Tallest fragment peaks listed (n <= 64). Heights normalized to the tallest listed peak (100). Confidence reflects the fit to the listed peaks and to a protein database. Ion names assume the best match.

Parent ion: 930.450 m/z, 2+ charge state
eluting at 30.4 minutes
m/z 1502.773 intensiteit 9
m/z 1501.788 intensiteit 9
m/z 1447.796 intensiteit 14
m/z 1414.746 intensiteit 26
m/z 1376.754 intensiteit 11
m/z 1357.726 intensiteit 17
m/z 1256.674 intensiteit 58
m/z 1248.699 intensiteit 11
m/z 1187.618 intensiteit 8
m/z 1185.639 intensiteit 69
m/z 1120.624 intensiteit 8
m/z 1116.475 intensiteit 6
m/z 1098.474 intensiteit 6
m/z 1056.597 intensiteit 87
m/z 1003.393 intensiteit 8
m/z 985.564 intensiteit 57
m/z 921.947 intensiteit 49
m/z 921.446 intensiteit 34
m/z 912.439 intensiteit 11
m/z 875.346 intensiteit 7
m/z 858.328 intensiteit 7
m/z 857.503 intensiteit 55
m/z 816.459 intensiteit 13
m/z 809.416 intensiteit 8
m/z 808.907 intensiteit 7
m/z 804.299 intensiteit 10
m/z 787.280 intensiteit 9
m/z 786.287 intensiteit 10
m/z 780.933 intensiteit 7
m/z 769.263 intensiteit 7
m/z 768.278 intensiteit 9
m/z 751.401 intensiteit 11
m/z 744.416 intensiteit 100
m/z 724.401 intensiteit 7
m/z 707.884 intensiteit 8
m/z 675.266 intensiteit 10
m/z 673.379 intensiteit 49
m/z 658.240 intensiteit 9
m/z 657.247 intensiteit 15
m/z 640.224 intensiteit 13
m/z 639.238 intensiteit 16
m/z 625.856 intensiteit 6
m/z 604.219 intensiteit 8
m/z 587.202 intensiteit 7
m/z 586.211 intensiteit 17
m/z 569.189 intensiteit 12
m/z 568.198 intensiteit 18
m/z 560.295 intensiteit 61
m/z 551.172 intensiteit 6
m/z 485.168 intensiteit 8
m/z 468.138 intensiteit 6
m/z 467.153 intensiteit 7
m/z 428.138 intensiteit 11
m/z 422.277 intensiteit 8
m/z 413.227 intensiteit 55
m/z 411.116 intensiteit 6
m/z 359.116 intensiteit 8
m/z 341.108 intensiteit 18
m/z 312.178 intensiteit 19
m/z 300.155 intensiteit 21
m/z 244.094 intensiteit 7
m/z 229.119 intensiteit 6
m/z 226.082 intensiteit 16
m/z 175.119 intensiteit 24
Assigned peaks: 175.119 -> y1 | 226.082 -> b2-H2O | 244.094 -> b2 | 312.178 -> y2 | 341.108 -> b3-H2O | 359.116 -> b3 | 413.227 -> y3 | 428.138 -> b4-H2O | 485.168 -> b5-H2O | 560.295 -> y4 | 586.211 -> b6-H2O | 587.202 -> b6-NH3 | 604.219 -> b6 | 657.247 -> b7-H2O | 658.240 -> b7-NH3 | 673.379 -> y5 | 675.266 -> b7 | 707.884 -> y13²⁺ | 744.416 -> y6 | 751.401 -> y14²⁺ | 786.287 -> b8-H2O | 787.280 -> b8-NH3 | 804.299 -> b8 | 808.907 -> y15²⁺ | 857.503 -> y7 | 875.346 -> b9 | 921.446 -> precursor-H2O²⁺ | 921.947 -> precursor-NH3²⁺ | 985.564 -> y8 | 1003.393 -> b10 | 1056.597 -> y9 | 1098.474 -> b11-H2O | 1116.475 -> b11 | 1185.639 -> y10 | 1256.674 -> y11 | 1357.726 -> y12 | 1414.746 -> y13 | 1501.788 -> y14
Hits: {"ENDSGTAEAQIALFTHR": "near certain, 99%"}
Chemical formula: C78H122N24O29
Monoisotopic mass: 1858.8810 Da
Intensity explained: 79%
Cleavages seen: 15 of 16
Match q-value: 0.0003
Source protein: Small ribosomal subunit protein uS15 (rpsO, F0RB85)
Location: 19-35
Protein's organism: Cellulophaga lytica
Termini: one end was not made by the enzyme
Residues the ladder does not order: E1-N2

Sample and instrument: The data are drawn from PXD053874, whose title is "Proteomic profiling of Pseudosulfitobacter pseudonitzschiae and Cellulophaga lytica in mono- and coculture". Species in the dataset: Cellulophaga lytica and Pseudosulfitobacter pseudonitzschiae. Recorded for this sample: material: cells from agar colonies; medium: RMAR agar (1.2% agar). Protease used: trypsin. Run on Orbitrap Exploris 480, fragmented with HCD.